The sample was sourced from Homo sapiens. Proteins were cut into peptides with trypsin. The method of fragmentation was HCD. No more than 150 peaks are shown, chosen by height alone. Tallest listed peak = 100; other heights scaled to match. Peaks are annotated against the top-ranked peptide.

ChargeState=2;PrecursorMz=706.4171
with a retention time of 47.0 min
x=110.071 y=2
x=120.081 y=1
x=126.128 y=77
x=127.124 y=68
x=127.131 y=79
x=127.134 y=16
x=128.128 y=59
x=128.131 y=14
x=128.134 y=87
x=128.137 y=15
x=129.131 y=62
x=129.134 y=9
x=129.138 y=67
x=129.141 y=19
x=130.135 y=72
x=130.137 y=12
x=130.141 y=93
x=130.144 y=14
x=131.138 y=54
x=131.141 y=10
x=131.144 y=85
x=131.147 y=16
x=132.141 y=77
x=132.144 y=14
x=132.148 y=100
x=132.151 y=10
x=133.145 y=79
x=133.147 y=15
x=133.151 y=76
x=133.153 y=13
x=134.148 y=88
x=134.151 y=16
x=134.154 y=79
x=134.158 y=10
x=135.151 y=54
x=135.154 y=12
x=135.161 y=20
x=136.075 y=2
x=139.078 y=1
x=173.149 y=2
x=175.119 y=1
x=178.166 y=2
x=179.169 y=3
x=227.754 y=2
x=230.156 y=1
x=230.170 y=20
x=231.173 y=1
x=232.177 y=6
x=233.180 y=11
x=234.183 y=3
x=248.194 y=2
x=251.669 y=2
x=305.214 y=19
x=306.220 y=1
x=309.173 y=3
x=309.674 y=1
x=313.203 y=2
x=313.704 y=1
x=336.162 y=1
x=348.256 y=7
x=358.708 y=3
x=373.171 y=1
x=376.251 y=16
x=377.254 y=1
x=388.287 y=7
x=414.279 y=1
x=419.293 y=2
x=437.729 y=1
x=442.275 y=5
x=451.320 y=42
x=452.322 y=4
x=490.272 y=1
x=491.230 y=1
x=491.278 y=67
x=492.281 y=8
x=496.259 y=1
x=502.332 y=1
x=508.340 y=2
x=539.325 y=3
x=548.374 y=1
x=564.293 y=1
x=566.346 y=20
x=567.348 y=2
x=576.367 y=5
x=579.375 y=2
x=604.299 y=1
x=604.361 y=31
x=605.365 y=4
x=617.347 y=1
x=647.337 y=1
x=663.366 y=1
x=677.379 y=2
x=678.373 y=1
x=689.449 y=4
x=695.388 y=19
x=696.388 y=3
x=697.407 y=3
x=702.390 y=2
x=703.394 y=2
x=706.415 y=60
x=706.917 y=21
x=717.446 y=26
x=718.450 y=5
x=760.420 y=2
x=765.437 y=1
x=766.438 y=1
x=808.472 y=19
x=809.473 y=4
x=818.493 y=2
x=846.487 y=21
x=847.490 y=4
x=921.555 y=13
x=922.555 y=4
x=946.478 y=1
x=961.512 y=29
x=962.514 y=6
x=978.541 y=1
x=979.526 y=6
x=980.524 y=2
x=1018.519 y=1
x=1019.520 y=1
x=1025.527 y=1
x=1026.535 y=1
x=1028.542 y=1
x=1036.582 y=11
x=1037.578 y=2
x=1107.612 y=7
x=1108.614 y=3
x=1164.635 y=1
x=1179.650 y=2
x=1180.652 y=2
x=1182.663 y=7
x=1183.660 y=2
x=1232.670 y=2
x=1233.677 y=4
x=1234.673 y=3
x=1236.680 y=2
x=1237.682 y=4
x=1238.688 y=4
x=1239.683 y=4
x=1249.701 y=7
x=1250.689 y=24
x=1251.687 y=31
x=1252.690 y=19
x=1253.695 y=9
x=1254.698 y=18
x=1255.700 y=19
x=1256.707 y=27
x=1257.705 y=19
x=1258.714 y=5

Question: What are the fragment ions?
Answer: 126.13 reporter ion; 127.12 reporter ion; 127.13 reporter ion; 127.13 reporter ion; 128.13 reporter ion; 128.13 reporter ion; 128.13 reporter ion; 128.14 reporter ion; 129.13 reporter ion; 129.13 reporter ion; 129.14 reporter ion; 129.14 reporter ion; 130.14 reporter ion; 130.14 reporter ion; 130.14 reporter ion; 130.14 reporter ion; 131.14 reporter ion; 131.14 reporter ion; 131.14 reporter ion; 131.15 reporter ion; 132.14 reporter ion; 132.14 reporter ion; 132.15 reporter ion; 132.15 reporter ion; 133.15 reporter ion; 133.15 reporter ion; 133.15 reporter ion; 133.15 reporter ion; 134.15 reporter ion; 134.15 reporter ion; 134.15 reporter ion; 134.16 reporter ion; 135.15 reporter ion; 135.15 reporter ion; 135.16 reporter ion; 305.21 tag ion; 306.22 tag ion isotope; 348.26 a1; 376.25 b1; 377.25 b1 isotope; 451.32 y1; 452.32 y1 isotope; 491.28 b2; 492.28 b2 isotope; 566.35 y2; 567.35 y2 isotope; 576.37 a3; 604.36 b3; 605.37 b3 isotope; 677.38 y3-H2O; 689.45 a4; 695.39 y3; 696.39 y3 isotope; 697.41 precursor-H2O^2; 706.42 precursor^2; 706.92 precursor^2 isotope; 717.45 b4; 718.45 b4 isotope; 808.47 y4; 809.47 y4 isotope; 818.49 a5; 846.49 b5; 847.49 b5 isotope; 921.56 y5; 922.56 y5 isotope; 961.51 b6; 962.51 b6 isotope; 1036.58 y6; 1037.58 y6 isotope

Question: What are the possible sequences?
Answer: (+304.21)-ADILEDK(+304.21)
Probability correct: 99%

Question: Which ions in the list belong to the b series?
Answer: b1, b2, b3, b4, b5 and b6.

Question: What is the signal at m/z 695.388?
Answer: Peak m/z 695.388 -> y3: the last 3 residues (EDK), charge 1+.